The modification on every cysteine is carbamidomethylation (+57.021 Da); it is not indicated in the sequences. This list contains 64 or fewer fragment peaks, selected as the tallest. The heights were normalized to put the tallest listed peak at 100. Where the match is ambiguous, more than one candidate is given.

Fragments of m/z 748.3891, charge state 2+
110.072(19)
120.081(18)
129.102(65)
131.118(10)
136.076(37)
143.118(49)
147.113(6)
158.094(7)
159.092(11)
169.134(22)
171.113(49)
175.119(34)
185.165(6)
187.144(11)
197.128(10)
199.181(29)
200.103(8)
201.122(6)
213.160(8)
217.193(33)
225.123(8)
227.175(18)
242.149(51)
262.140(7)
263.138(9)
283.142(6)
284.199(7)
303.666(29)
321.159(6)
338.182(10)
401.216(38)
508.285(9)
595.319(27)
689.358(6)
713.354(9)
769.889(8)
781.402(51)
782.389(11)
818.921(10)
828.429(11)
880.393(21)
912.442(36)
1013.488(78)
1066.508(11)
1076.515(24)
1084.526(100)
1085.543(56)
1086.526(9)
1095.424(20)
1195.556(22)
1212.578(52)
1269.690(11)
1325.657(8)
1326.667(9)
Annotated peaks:
y1 175.119
y2 338.182
y4 508.285
y5 595.319
y6 781.402
y7 912.442
y8 1013.488
y9 1084.526
y10 1212.578
y11 1325.657
b2 171.113
b3 284.199
y1-NH3 158.094
y2-NH3 321.159
y9-H2O 1066.508
y10-NH3 1195.556
a2 143.118
internal-VI-CO 185.165
internal-QA 200.103
internal-VI 213.160
internal-IQ 242.149
imm Y 136.076
imm W 159.092
y11 isotope 1326.667
Likeliest peptide: AVIQATMWSGIYR (prob. 99%)
PTMs: none; Calculated monoisotopic mass: 1494.7653 Da; Error: -1.1 ppm; Explained intensity: 56%; Bonds covered: 10 of 12; From protein: Exodeoxyribonuclease 7 large subunit (xseA, Q8DVB5); Organism: Streptococcus mutans; Measured neutral mass: 1494.764 Da; Order not fixed by the main ion series: A1-V2, G10-I11

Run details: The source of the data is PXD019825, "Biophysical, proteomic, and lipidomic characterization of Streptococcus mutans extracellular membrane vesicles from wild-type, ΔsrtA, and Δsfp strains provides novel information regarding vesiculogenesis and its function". The sample originates from Streptococcus mutans serotype C. Experimental condition: material: cytoplasmic membrane; medium: Terleckyj defined medium; genotype: wild type. Digestion protease: trypsin. These spectra were measured on Q Exactive HF.